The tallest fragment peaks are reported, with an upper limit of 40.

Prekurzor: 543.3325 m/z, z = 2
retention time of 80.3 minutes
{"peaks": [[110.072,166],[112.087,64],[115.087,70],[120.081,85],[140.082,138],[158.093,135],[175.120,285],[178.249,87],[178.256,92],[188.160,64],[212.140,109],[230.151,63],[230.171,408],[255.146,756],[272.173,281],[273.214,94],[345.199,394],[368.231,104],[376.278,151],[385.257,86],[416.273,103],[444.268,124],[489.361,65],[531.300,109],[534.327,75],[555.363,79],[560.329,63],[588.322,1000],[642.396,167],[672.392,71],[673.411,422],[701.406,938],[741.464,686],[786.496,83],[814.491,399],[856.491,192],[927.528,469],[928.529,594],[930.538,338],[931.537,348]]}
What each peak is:
* 175.120 = y1 +R
* 272.173 = y2 +P
* 385.257 = y3 +L
* 555.363 = y5 +GI
* 642.396 = y6 +S
* 741.464 = y7 +V
* 345.199 = b1 +(tmt)-D
* 444.268 = b2 +V
* 531.300 = b3 +S
* 588.322 = b4 +G
* 701.406 = b5 +I
* 814.491 = b6 +L
* 158.093 = y1-NH3
* 255.146 = y2-NH3
* 368.231 = y3-NH3
* 416.273 = a2
* 560.329 = a4
* 673.411 = a5
* 786.496 = a6
* 534.327 = precursor-H2O++
* 112.087 = imm R-NH3
* 230.171 = intact tag
Putative peptide: (tmt)-DVSGILPR
Confidence: 99%
Mods: a TMT 6/10/11-plex tag on the N-terminus | Elemental formula: C45[13C]4H85N12[15N]O14 | Monoisotopic mass: 1084.6443 Da | Mass error: +5.6 ppm | Matched intensity: 68% | Bond coverage: 7 of 7 | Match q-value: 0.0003 | Protein match: ATP-dependent 6-phosphofructokinase (pfkA, B8FUE2) | Location: 70-77 | Species: Desulfitobacterium hafniense | Order not fixed by the main ion series: none

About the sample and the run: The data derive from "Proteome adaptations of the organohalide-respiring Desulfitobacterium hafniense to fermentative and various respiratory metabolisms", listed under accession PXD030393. Source species: Desulfitobacterium hafniense DCB-2. Conditions of this sample: strain: DCB-2; material: cells; extract: OFF-Gel peptide fraction; fraction: 03. The peptides result from digestion with trypsin. Mass spectrometer Orbitrap Fusion Lumos, fragmentation HCD.